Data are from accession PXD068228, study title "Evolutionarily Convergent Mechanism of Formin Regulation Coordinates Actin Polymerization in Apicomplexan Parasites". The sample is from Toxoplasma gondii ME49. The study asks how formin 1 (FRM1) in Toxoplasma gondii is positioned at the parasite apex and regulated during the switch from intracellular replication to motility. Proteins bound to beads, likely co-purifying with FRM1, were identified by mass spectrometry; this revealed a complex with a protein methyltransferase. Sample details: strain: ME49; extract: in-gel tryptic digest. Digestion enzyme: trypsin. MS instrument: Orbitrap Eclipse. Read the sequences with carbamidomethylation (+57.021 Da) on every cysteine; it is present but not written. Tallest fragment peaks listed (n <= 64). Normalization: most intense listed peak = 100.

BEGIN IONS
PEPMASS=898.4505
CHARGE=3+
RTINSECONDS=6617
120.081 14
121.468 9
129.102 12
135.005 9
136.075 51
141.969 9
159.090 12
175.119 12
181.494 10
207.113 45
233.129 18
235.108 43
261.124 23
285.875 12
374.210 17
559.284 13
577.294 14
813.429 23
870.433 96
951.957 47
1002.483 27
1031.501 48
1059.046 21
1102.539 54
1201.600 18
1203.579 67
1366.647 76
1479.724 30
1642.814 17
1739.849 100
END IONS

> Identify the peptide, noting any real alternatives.
AYIGTALTYPYLYTASMYEAFKR, 0.99

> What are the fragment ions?
1739.849 is y14, 870.433 is y14^2, 1366.647 is y11, 1203.579 is y10, 1102.539 is y9, 136.075 is imm(Y), 1031.501 is y8, 951.957 is y15^2, 207.113 is a2, 235.108 is b2, 1479.724 is y12, 1002.483 is y16^2, 813.429 is y6, 261.124 is internal YP, 233.129 is internal YP-28, 374.210 is internal PYL, 1642.814 is y13, 577.294 is b6, 120.081 is imm(F), 559.284 is b6-18, 175.119 is y1

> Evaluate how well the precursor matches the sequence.
theoretical_mz=898.4488; error=+1.8 ppm.

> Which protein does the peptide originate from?
Uncharacterized protein (TGME49_266630, A0A125YLZ6), residues 329 to 351.